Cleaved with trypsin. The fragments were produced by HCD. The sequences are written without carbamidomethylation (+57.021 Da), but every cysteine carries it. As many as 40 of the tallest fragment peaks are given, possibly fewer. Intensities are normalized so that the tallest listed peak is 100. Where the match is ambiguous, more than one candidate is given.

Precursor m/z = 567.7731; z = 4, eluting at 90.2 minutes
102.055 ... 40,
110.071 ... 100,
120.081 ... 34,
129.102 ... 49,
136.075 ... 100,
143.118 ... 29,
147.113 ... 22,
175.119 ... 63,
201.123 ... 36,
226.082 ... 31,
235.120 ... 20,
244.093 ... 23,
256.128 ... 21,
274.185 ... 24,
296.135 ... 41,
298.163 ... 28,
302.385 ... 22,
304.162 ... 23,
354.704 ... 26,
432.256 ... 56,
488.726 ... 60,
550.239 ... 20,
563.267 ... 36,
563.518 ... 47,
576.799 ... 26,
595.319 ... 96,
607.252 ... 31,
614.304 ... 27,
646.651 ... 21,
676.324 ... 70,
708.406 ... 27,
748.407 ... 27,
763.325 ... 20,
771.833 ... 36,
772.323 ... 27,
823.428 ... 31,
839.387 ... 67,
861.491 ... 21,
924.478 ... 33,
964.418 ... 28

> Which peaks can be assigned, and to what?
imm. Y (136.08) | imm. H (110.07) | y4 (595.32) | y1 (175.12) | y3 (432.26) | prec-NH3⁴⁺ (563.52) | a1 (102.06) | b13-H2O²⁺ (771.83) | prec-H2O⁴⁺ (563.27) | y7 (924.48) | b10-H2O²⁺ (607.25) | b2-H2O (226.08) | y6 (823.43) | y4²⁺ (298.16) | y14³⁺ (614.30) | b13-NH3²⁺ (772.32) | y5 (708.41) | y5²⁺ (354.70) | y9²⁺ (576.80) | b2 (244.09) | y2 (304.16) | y15³⁺ (646.65) | internal-PH (235.12) | b9-NH3²⁺ (550.24)

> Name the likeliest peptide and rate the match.
ENSPHWEHVDLTDIYKER
Certainty: 0.99

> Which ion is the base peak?
m/z 136.075 is assigned as imm. Y, that is, the immonium ion of tyrosine.

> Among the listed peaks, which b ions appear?
b2.